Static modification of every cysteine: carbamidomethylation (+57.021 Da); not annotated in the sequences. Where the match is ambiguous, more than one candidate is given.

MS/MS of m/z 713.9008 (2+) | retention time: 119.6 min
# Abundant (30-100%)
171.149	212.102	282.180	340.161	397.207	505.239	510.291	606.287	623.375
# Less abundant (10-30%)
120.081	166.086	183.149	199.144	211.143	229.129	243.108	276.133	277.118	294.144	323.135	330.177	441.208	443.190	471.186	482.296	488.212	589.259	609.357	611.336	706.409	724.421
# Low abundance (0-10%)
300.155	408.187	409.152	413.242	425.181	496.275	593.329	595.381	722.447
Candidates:
1. VVPLADIITPNQF (secure)
Mods: none; Monoisotopic mass: 1425.7868 Da; Error: +0.2 ppm; Intensity explained: 65%; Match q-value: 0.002; Protein's organism: Homo sapiens; Precursor neutral mass: 1425.787 Da; Peptide ends: one end was not made by the enzyme
Marked peaks: 120.081 (imm(F)); 166.086 (y1); 171.149 (a2); 199.144 (b2); 276.133 (y2-H2O); 277.118 (y2-NH3); 282.180 (internal-PLA); 294.144 (y2); 300.155 (internal-LAD); 340.161 (internal-PNQ); 397.207 (internal-PLAD); 408.187 (y3); 413.242 (internal-LADI); 441.208 (internal-TPNQ); 488.212 (y4-NH3); 505.239 (y4); 510.291 (internal-PLADI); 589.259 (y5-NH3); 606.287 (y5); 623.375 (internal-PLADII)

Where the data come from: The sample under study is from Homo sapiens. Recorded for this sample: strain: hTERT ipn02.3 2lambda Schwann cell line; material: cultured Schwann cells; genotype: NF2 knockout; clone: NF2 knockout clone 3; medium: DMEM with 10% fetal bovine serum; extract: multiplexed kinase inhibitor bead (MIB) enrichment. The protease here was trypsin. MS2 spectra: HCD, acquired on Q Exactive HF.